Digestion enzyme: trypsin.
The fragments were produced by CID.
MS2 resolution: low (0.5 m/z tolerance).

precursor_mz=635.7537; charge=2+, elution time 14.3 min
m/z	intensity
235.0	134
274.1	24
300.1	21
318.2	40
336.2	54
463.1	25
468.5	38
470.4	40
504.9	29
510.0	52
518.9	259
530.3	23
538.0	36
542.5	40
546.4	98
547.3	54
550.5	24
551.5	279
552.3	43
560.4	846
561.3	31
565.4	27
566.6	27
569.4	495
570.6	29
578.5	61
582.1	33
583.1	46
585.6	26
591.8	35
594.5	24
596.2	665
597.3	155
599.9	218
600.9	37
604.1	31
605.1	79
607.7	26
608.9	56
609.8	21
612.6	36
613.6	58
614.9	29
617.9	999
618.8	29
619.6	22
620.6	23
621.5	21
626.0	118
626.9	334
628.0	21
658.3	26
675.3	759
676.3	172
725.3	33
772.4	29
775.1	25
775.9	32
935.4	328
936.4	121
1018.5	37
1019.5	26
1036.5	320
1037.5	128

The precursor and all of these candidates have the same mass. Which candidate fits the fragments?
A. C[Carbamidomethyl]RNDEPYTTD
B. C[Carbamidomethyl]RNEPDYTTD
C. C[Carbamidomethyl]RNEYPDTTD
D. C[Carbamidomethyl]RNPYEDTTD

Choice A (C[Carbamidomethyl]RNDEPYTTD). Per candidate, the matched b and y ions number 12 for A, 9 for B, 8 for C and 7 for D.

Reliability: very high, 99%
Peak assignments: y(2) = 235.0 | y(3) = 336.2 | y(5) = 596.2 | y(6) = 725.3 | b(5) = 675.3 | b(6) = 772.4 | b(7) = 935.4 | b(8) = 1036.5 | b(8)++ = 518.9 | b(9)++ = 569.4 | y(3)-H2O = 318.2 | b(2)-NH3 = 300.1 | b(5)-NH3 = 658.3 | b(8)-H2O = 1018.5 | prec-H2O++ = 626.9 | y(5) iso1 = 597.3 | b(5) iso1 = 676.3 | b(8) iso1 = 1037.5